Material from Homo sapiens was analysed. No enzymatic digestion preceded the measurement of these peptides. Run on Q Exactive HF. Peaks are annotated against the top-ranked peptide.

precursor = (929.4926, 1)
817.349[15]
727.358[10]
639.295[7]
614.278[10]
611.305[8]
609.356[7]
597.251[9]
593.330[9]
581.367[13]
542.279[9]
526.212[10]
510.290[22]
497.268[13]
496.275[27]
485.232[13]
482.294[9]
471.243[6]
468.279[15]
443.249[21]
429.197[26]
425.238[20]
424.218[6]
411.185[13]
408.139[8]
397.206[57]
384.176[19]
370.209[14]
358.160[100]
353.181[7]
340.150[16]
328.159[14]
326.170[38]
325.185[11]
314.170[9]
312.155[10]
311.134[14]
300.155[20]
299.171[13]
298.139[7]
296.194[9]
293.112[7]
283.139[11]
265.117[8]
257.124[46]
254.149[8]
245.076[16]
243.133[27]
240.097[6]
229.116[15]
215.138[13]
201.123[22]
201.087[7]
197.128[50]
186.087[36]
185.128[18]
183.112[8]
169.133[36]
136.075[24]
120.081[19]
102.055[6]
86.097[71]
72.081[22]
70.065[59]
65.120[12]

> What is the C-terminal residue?
L/I, leucine or isoleucine.

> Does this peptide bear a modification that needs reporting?
No modifications to list.

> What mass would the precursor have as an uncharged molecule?
Evaluating 1 × (m/z − 1.00728) gives 928.485 Da.

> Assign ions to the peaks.
358.16,b3
86.10,immonium L/I
243.13,b2
443.25,a4
185.13,y2-H2O
370.21,y4-H2O
215.14,a2
727.36,b7
542.28,b5
639.30,b6-NH3
102.06,immonium E
471.24,b4

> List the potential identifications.
LEDIANAAL
Match confidence: near certain, 98%
Could also be: none in contention

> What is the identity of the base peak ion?
mz=358.160; ion=b3; description=the first 3 residues (LED), charge 1+

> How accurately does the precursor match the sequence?
Error -1.3 ppm vs. calculated m/z 929.4938.

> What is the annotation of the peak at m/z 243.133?
For m/z 243.133, the assignment is b2: the first 2 residues (LE), charge 1+.

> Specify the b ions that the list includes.
b2, b3, b4, b5 and b7.